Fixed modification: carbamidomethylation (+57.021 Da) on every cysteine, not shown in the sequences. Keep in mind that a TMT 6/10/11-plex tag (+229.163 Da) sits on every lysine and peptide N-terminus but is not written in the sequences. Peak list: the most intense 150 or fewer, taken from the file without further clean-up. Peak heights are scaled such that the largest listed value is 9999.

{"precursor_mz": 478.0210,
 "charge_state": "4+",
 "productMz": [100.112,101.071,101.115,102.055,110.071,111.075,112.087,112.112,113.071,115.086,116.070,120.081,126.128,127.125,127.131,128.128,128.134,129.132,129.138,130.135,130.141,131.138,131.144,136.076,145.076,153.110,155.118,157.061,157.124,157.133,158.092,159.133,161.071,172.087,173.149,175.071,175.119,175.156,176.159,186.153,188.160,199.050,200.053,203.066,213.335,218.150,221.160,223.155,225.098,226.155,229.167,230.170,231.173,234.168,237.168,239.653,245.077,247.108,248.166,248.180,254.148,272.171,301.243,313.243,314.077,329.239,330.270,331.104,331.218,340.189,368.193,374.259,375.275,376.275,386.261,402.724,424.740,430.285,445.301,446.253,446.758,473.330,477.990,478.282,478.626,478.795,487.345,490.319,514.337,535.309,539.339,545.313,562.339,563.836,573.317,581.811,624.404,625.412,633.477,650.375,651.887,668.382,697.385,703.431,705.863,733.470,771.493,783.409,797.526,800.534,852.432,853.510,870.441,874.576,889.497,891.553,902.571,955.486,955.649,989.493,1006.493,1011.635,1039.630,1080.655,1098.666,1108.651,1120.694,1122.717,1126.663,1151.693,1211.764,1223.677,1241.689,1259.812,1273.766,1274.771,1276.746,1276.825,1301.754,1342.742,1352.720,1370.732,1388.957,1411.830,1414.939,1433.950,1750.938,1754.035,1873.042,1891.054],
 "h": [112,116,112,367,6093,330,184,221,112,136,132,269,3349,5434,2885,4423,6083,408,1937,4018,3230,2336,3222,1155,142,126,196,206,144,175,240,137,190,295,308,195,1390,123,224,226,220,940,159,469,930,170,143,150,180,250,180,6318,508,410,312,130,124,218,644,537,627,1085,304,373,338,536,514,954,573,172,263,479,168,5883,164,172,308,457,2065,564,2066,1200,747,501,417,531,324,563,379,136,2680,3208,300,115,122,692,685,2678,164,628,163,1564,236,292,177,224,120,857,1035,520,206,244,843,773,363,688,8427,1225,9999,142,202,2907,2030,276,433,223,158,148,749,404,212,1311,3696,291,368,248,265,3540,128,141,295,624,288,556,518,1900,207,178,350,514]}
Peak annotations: y(1) +K at 376.275, y(2) +Y at 539.339, y(3) +E at 668.382, y(4) +D at 783.409, y(5) +S at 870.441, b(1) +T at 331.218, b(2) +V at 430.285, b(3) +D at 545.313, b(4) +K at 902.571, b(5) +H at 1039.630, b(6) +S at 1126.663, b(6)++ at 563.836, b(7) +D at 1241.689, b(8) +E at 1370.732, y(3)-H2O at 650.375, y(5)-H2O at 852.432, y(6)-H2O at 989.493, b(6)-H2O at 1108.651, b(7)-H2O at 1223.677, b(8)-H2O at 1352.720, a(4) at 874.576, a(5) at 1011.635, a(6) at 1098.666, a(8) at 1342.742, int. DKHS at 697.385, imm(E) at 102.055, imm(H) at 110.071, imm(Y) at 136.076, tag ion at 230.170, reporter at 126.128, reporter at 127.125, reporter at 127.131, reporter at 128.128, reporter at 128.134, reporter at 129.132, reporter at 129.138, reporter at 130.135, reporter at 130.141, reporter at 131.138, reporter at 131.144, imm(H) isotope at 111.075, tag ion isotope at 231.173
Rank 1: TVDKHSDEYK
Confidence: 0.99
PTMs: only the fixed ones; Chemical formula: C76[13C]12H140N17[15N]3O26; Calculated monoisotopic mass: 1908.0561 Da; Mass error: -0.6 ppm; Source protein: CCAAT/enhancer-binding protein beta (CEBPB, P17676); Position in protein: 266-275; Stretches of unproven order: none

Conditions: The sample comes from Homo sapiens. Sample conditions: material: esophageal biopsy; multiplexed: Barrett's esophagus, paired adjacent normal and non-Barrett's control biopsies. The enzyme used for digestion was trypsin. The measurements were made on Q Exactive HF-X. Processing: isotope clusters collapsed and converted to charge 1; other peaks left as measured.